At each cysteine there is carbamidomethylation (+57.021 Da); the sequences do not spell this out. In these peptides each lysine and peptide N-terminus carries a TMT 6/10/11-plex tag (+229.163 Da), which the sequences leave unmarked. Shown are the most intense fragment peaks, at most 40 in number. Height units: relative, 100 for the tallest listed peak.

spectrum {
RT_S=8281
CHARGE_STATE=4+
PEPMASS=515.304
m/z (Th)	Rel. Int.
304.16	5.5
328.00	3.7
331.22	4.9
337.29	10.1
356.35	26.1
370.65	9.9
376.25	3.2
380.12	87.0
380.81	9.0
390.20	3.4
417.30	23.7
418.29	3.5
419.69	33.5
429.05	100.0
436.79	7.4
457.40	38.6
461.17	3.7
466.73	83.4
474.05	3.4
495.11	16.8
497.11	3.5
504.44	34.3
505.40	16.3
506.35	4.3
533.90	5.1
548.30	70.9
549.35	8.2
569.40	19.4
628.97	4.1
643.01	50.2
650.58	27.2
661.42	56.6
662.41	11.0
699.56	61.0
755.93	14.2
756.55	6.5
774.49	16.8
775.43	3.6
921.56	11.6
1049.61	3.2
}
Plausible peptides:
#1 KGDIHGAFLIMLER | 99%
Modified residues: only the fixed ones
Molecular formula: C88[13C]8H158N22[15N]2O23S
Monoisotopic mass: 2057.1861 Da
Explained intensity: 78%
Bond coverage: 9 of 13
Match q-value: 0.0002
Source protein: Vacuolar protein sorting-associated protein 8 homolog (VPS8, Q8N3P4)
Organism: Homo sapiens
Neutral mass: 2057.187 Da
Assignments:
| m/z | ion |
|---|---|
| 304.16 | y2 |
| 417.30 | y3 |
| 548.30 | y4 |
| 661.42 | y5 |
| 331.22 | y5(2+) |
| 774.49 | y6 |
| 921.56 | y7 |
| 497.11 | y8(2+) |
| 650.58 | y11(2+) |
| 436.79 | b4(2+) |
| 533.90 | b6(2+) |
| 569.40 | b7(2+) |
| 643.01 | b8(2+) |
| 429.05 | b8(3+) |
| 699.56 | b9(2+) |
| 466.73 | b9(3+) |
| 755.93 | b10(2+) |
| 504.44 | b10(3+) |
| 380.12 | b7(3+) or b3(2+) |
| 418.29 | y3 isotope |
| 549.35 | y4 isotope |
| 662.41 | y5 isotope |
| 775.43 | y6 isotope |

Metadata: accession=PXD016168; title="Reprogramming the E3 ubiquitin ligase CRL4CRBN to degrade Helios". The sample was prepared from Homo sapiens. Conditions of this sample: run type: fraction series; strain: Jurkat; material: cells; health: T-cell acute lymphoblastic leukemia cell line; time: 4 hours; tmt channels: vehicle (DMSO) x3, ALV1 1 µM, ALV2 1 µM; fraction: 15. The enzyme used for digestion was trypsin. Instrument = Orbitrap Fusion Lumos; fragmentation = CID. MS2 resolution: low (0.5 m/z tolerance).